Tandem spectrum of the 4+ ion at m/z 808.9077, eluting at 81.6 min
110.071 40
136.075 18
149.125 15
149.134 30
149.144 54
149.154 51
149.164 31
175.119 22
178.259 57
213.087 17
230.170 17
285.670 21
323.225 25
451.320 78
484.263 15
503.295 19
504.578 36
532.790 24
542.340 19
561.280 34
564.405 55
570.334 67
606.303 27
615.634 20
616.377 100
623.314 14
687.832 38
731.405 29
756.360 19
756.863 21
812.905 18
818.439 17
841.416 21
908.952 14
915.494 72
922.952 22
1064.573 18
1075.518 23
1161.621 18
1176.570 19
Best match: [TMTpro]-AGHPFMWNEHLGYVLTC[Carbamidomethyl]PSN[Deamidated]LGTGLR - firm
Mods: a TMTpro tag on the N-terminus, carbamidomethylation on C17 and deamidation on N20; Explained intensity: 57%; Backbone bonds with an ion: 15 of 25; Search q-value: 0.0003; Source protein: Creatine kinase M-type (Ckm, P07310); Location: 267-292; Organism: Mus musculus; Observed mass: 3231.602 Da; Order not fixed by the main ion series: A1-H3, P4-N8, V14-L15, G22-L25
Annotation: 110.071 -> imm(H), 136.075 -> imm(Y), 175.119 -> y1, 285.670 -> b3^2, 503.295 -> y5, 504.578 -> b10^3, 542.340 -> a3, 561.280 -> b12^3, 570.334 -> b3, 615.634 -> b13^3, 616.377 -> y6, 623.314 -> b8^2, 687.832 -> b9^2, 731.405 -> y7, 756.360 -> b10^2, 756.863 -> b10^2 M+1, 812.905 -> b11^2, 818.439 -> y8, 841.416 -> b12^2, 915.494 -> y9, 922.952 -> b13^2, 1075.518 -> y10, 1176.570 -> y11

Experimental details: Taxon: Mus musculus. Recorded for this sample: material: heart. Protease for the digest: trypsin. Instrument used: Orbitrap Fusion Lumos. Fragmentation used: HCD.